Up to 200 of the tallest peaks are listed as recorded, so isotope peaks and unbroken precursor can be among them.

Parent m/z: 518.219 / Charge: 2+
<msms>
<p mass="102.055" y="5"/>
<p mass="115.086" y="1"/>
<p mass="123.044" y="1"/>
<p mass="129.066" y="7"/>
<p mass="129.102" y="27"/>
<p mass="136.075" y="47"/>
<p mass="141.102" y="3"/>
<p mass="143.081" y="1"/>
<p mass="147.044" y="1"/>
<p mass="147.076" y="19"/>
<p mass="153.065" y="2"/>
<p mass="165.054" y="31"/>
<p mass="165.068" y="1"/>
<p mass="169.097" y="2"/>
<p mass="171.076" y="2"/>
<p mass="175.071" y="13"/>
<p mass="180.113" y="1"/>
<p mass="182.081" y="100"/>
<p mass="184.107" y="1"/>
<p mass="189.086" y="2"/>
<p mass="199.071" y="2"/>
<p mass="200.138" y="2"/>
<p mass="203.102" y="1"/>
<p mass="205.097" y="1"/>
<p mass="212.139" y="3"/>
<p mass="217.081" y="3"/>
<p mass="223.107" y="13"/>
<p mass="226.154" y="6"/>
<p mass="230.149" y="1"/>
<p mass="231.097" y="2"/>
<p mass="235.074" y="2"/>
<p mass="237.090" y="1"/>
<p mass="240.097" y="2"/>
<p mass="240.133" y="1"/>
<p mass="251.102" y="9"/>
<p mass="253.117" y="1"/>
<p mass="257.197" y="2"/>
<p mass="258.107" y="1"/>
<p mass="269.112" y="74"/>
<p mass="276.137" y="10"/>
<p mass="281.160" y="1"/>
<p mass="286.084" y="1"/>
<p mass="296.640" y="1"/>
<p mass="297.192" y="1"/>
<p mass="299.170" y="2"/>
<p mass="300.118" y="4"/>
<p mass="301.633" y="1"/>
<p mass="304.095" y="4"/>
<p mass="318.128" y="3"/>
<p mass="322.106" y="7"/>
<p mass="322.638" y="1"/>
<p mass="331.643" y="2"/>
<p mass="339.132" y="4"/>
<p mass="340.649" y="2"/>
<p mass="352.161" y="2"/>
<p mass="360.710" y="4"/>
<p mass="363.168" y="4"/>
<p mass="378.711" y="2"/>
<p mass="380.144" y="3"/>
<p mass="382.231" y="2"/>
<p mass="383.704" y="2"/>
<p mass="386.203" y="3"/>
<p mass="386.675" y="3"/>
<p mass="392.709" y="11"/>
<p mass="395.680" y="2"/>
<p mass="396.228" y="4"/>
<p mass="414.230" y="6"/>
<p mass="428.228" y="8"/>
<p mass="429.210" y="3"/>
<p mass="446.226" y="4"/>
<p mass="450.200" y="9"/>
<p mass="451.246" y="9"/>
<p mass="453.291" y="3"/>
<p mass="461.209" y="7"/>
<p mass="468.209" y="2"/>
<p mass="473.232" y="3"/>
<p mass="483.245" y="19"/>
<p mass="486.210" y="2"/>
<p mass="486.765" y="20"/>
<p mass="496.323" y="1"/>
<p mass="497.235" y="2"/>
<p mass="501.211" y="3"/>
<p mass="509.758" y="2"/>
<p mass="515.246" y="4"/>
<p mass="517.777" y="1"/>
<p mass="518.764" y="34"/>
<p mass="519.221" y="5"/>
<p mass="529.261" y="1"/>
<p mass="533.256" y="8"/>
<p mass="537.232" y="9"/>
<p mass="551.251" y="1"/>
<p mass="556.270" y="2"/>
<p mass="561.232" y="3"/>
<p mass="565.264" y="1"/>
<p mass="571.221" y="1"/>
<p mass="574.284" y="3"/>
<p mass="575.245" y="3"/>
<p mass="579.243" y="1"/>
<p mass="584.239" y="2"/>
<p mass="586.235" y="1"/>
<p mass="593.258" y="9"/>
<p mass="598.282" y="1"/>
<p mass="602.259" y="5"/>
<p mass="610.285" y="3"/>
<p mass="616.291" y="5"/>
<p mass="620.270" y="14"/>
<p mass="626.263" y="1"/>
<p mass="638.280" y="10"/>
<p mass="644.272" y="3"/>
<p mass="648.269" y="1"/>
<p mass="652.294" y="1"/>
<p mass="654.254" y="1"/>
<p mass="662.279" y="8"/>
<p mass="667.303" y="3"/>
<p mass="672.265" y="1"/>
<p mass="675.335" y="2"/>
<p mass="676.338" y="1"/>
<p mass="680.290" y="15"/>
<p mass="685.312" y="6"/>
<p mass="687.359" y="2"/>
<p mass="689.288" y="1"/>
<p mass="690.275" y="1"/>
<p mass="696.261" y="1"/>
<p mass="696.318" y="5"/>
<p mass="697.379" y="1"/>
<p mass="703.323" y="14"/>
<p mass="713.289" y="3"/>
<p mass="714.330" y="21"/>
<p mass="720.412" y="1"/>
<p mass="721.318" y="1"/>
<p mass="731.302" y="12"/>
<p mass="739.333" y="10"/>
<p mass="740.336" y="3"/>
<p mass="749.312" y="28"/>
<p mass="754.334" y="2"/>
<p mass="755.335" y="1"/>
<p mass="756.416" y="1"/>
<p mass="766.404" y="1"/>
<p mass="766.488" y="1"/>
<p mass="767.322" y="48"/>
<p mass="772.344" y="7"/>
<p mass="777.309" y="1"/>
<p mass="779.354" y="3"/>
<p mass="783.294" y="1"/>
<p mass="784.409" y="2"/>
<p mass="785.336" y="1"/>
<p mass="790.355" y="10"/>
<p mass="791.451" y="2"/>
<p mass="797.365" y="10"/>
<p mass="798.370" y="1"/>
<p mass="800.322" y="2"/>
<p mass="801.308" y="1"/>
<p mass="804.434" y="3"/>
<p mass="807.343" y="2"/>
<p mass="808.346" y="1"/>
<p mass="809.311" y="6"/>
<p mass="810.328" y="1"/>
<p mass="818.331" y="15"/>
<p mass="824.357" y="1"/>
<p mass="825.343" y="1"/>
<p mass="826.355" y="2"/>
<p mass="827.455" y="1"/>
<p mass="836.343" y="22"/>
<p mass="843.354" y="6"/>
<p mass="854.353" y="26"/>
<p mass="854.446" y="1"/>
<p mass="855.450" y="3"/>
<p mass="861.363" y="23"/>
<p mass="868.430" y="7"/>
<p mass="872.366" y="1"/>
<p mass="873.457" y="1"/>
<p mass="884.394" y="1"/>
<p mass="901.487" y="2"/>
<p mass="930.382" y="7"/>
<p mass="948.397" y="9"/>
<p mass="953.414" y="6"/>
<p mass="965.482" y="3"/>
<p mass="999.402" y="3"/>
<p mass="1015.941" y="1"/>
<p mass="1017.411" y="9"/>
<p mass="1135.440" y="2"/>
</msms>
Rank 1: SSM[Oxidation]KSTESY
Estimated confidence: confident
Modifications: oxidation on M3 | Formula: C41H66N10O19S | Calculated monoisotopic mass: 1034.4226 Da | Explained intensity: 54% | Backbone bonds with an ion: 8 of 8 | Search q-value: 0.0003 | Neutral mass: 1034.423 Da | Residues whose order the peaks leave open: none
Peak identities:
- 102.055: E immonium
- 136.075: Y immonium
- 147.076: a2
- 171.076: ST-H2O internal
- 175.071: b2
- 182.081: y1
- 189.086: ST internal
- 199.071: ES-H2O internal
- 203.102: TE-CO internal
- 217.081: ES internal
- 231.097: TE internal
- 235.074: SM[Oxidation] internal
- 251.102: y2-H2O
- 258.107: b3-CH4SO
- 269.112: y2
- 276.137: M[Oxidation]K internal
- 300.118: STE-H2O internal
- 304.095: b3-H2O
- 318.128: STE internal
- 322.106: b3
- 363.168: SM[Oxidation]K internal
- 380.144: y3-H2O
- 386.203: b4-CH4SO
- 446.226: KSTE internal
- 450.200: b4
- 473.232: b5-CH4SO
- 537.232: b5
- 574.284: b6-CH4SO
- 586.235: y5
- 610.285: a6
- 620.270: b6-H2O
- 638.280: b6
- 696.318: y6-H2O
- 703.323: b7-CH4SO
- 714.330: y6
- 749.312: b7-H2O
- 767.322: b7
- 790.355: b8-CH4SO
- 797.365: y7-CH4SO
- 798.370: y7-CH4SO isotope
- 826.355: a8
- 836.343: b8-H2O
- 843.354: y7-H2O
- 854.353: b8
- 861.363: y7
- 884.394: y8-CH4SO
- 930.382: y8-H2O
- 948.397: y8

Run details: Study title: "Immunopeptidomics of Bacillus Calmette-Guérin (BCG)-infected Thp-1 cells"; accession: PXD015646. Experimental condition: organism: Homo sapiens infected with Mycobacterium bovis BCG; strain: THP-1; material: macrophage-like cells (PMA-differentiated); treatment: infection with BCG-GFP; extract: HLA class I-bound peptides (W6/32 immunoprecipitation); fraction: pooled odd HPLC fractions. No digest: the peptides were measured without adding a protease. Mass spectrometer: Orbitrap Fusion Lumos.